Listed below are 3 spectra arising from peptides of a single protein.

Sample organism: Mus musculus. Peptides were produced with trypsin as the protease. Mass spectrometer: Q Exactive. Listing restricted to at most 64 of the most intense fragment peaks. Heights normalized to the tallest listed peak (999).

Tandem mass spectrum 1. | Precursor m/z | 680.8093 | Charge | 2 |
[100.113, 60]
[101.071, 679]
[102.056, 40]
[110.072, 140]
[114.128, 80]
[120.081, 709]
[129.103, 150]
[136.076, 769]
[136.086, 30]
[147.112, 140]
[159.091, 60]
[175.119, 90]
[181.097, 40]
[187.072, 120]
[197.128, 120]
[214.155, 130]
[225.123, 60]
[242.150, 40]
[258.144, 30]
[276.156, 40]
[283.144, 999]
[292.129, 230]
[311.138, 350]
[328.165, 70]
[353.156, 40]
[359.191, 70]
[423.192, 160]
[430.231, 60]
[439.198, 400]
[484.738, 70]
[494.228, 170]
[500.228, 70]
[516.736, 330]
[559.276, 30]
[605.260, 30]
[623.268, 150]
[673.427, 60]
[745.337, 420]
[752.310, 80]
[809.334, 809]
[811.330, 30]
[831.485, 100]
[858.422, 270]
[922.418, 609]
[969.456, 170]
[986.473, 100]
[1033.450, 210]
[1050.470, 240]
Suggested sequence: FYQLGEEAM[Oxidation]EK, probability 99%
Marked peaks: 101.071: Imm-Q, 102.056: Imm-E, 120.081: Imm-F, 129.103: y1-H2O, 136.076: Imm-Y, 147.112: y1, 187.072: int. GE, 214.155: int. QL-CO, 242.150: int. QL, 258.144: y2-H2O, 276.156: y2, 283.144: a2, 292.129: int. YQ, 311.138: b2, 359.191: y3-CH4SO, 423.192: y3, 430.231: y4-CH4SO, 439.198: b3, 494.228: y4, 516.736: y9-H2O++, 559.276: y5-CH4SO, 605.260: y5-H2O, 623.268: y5, 745.337: y7-CH4SO, 752.310: y6, 809.334: y7, 858.422: y8-CH4SO, 922.418: y8, 986.473: y9-CH4SO, 1033.450: y9-NH3, 1050.470: y9

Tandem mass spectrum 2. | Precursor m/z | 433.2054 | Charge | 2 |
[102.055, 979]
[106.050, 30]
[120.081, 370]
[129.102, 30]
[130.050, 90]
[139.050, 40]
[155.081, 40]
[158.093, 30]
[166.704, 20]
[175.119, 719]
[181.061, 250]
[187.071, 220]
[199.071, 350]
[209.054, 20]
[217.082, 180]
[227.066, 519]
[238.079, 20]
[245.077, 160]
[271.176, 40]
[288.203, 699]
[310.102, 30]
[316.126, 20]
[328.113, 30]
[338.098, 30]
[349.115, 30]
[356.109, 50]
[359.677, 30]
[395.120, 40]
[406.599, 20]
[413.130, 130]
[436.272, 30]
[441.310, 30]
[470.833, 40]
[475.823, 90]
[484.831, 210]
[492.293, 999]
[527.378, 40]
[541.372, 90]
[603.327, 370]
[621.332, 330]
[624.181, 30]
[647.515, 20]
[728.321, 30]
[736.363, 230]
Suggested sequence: EDEGFLR, probability 98%
Marked peaks: 102.055: a1, 120.081: Imm-F, 158.093: y1-NH3, 175.119: y1, 187.071: int. EG, 217.082: a2, 227.066: b2-H2O, 245.077: b2, 271.176: y2-NH3, 288.203: y2, 356.109: b3-H2O, 359.677: y6-H2O++, 413.130: b4-H2O, 492.293: y4, 603.327: y5-H2O, 621.332: y5, 736.363: y6

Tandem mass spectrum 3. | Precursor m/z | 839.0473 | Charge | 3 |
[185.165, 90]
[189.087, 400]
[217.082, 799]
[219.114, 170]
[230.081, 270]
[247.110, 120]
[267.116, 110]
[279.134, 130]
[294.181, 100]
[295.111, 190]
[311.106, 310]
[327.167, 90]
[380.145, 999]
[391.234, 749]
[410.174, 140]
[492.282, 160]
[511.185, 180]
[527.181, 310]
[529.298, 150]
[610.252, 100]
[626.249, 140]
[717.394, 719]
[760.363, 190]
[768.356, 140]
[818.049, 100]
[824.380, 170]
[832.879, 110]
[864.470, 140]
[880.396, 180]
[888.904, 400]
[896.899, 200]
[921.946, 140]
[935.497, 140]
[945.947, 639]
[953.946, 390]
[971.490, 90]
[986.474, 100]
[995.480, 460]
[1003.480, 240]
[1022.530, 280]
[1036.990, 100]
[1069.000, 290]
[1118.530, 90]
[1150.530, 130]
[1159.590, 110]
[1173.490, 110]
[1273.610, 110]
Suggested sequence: SEYM[Oxidation]VIEEGGMNHSAFPQTPFK, probability 95%
Marked peaks: 189.087: a2, 217.082: b2, 219.114: int. AF, 247.110: int. M[Oxidation]V, 294.181: y2, 311.106: int. YM[Oxidation], 327.167: int. PQT, 380.145: b3, 391.234: y3, 410.174: int. YM[Oxidation]V, 492.282: y4, 527.181: b4, 626.249: b5, 717.394: y6, 824.380: y15++, 880.396: y16-NH3++, 888.904: y16++, 935.497: y8, 986.474: y18-NH3++, 1022.530: y9, 1159.590: y10

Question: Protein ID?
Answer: Potassium voltage-gated channel subfamily A member 3 (Kcna3, P16390).

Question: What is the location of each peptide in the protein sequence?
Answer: FYQLGEEAMEK (139-149), EDEGFLR (152-158), SEYMVIEEGGMNHSAFPQTPFK (480-501).

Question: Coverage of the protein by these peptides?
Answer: Sequence coverage: 40/528 residues, 8%.